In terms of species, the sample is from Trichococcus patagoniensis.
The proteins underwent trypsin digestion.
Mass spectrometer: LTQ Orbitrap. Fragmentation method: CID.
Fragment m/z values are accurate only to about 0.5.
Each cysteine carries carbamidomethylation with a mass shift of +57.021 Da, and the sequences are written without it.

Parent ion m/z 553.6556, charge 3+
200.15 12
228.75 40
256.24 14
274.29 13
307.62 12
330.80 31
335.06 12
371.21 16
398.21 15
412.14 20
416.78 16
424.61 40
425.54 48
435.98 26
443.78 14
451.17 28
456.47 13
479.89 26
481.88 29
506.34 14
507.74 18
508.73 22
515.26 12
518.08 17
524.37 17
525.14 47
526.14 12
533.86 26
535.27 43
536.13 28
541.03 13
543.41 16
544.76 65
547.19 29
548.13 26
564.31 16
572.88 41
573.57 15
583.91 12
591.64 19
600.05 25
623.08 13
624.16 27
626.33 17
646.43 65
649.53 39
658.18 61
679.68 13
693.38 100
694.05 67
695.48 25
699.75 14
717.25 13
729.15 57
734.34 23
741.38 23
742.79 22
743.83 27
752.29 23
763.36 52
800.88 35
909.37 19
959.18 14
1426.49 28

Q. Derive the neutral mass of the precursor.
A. It comes to 1657.945 Da, via (m/z − 1.00728) × 3.

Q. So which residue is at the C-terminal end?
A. R = arginine.

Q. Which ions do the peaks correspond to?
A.
| m/z | ion |
|---|---|
| 274.29 | y2 |
| 515.26 | y5 |
| 507.74 | y9++ |
| 624.16 | y11++ |
| 416.78 | y11+++ |
| 695.48 | y13++ |
| 752.29 | y14++ |
| 412.14 | b4 |
| 646.43 | b6 |
| 451.17 | b8++ |
| 508.73 | b9++ |
| 572.88 | b10++ |
| 658.18 | b12++ |
| 693.38 | b13++ |
| 256.24 | y2-H2O |
| 398.21 | y4-H2O |
| 626.33 | y6-H2O |
| 742.79 | b14++ or y14-H2O++ |

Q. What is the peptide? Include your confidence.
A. RLAAAYVRNEVAAVR (prob. 99%)